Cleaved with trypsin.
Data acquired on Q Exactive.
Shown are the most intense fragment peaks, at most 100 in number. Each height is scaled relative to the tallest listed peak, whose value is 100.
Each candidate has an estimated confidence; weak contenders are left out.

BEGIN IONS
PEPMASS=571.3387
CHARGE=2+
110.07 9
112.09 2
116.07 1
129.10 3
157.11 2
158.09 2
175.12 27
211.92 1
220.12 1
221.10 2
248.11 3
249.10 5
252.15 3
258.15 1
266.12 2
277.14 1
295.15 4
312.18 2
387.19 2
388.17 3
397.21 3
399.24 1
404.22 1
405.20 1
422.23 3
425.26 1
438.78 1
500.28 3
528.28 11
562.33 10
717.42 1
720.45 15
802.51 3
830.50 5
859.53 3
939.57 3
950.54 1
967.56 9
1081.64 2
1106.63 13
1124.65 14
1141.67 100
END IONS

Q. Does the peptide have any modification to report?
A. No reportable modification.

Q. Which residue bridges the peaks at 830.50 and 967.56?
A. The residue mass of histidine (H) is 137.06, which matches the gap of 137.06.

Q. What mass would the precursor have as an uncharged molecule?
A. It is 1140.663 Da, since (m/z − 1.00728) × 2 gives that value.

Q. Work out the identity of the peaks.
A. 175.12 = y1 +R; 312.18 = y2 +H; 425.26 = y3 +I; 720.45 = y6 +PVV; 438.78 = y7++ +R; 266.12 = b2 +QH; 422.23 = b3 +R; 717.42 = b6 +PVV; 830.50 = b7 +I; 967.56 = b8 +H; 157.11 = y1-H2O; 158.09 = y1-NH3; 295.15 = y2-NH3; 859.53 = y7-NH3; 248.11 = b2-H2O; 249.10 = b2-NH3; 404.22 = b3-H2O; 405.20 = b3-NH3; 950.54 = b8-NH3; 802.51 = a7; 939.57 = a8; 562.33 = precursor-H2O++; 1141.67 = precursor; 110.07 = imm H; 112.09 = imm R-NH3

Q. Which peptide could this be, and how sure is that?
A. QHRPVVIHR (99%)

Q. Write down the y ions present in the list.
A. y1, y2, y3, y6 and y7.

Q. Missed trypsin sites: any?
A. No, none.

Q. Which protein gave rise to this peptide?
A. Threonine--tRNA ligase 1 (thrS, P18255), residues 512 to 520.

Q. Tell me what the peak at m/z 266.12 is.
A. The annotation at m/z 266.12 is b2, which stands for the first 2 residues (QH), charge 1+.